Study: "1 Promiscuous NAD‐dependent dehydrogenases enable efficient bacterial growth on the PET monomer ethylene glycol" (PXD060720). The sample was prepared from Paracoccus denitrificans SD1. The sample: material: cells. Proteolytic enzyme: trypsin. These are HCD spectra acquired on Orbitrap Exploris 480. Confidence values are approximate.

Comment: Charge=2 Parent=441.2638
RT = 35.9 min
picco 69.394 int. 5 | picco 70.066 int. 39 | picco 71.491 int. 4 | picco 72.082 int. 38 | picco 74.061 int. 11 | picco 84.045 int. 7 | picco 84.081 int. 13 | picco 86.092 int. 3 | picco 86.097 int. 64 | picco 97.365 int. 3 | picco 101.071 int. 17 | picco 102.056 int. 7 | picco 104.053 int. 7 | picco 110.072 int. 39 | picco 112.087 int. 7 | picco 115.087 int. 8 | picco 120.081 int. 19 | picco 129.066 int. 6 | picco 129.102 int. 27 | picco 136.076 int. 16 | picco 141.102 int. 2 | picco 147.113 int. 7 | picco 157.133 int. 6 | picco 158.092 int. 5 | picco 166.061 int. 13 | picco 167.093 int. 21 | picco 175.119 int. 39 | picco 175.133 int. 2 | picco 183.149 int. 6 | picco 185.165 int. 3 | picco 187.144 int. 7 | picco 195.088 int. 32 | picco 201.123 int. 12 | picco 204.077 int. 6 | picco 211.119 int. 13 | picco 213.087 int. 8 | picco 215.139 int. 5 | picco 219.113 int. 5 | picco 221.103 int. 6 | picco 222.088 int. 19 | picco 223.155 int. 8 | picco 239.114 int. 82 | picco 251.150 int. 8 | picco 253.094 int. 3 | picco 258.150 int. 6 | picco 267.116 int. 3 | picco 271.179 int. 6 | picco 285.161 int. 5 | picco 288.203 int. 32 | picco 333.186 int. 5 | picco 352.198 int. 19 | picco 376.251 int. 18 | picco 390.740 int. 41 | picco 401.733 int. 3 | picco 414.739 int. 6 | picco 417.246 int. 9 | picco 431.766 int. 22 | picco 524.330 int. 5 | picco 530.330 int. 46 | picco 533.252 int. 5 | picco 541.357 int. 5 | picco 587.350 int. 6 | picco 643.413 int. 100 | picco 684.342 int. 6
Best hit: THLLELR - 0.99
Modified residues: none; Calculated monoisotopic mass: 880.5131 Da; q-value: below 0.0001; Measured neutral mass: 880.513 Da; Order not fixed by the main ion series: none
Marked peaks:
* 175.119 = y1+
* 288.203 = y2+
* 417.246 = y3+
* 530.330 = y4+
* 643.413 = y5+
* 390.740 = y6++
* 239.114 = b2+
* 352.198 = b3+
* 158.092 = y1-NH3+
* 271.179 = y2-NH3+
* 221.103 = b2-H2O+
* 74.061 = a1+
* 211.119 = a2+
* 223.155 = int HL-CO
* 251.150 = int HL
* 84.045 = immonium E-H2O
* 86.097 = immonium L/I
* 102.056 = immonium E
* 110.072 = immonium H
* 112.087 = immonium R-NH3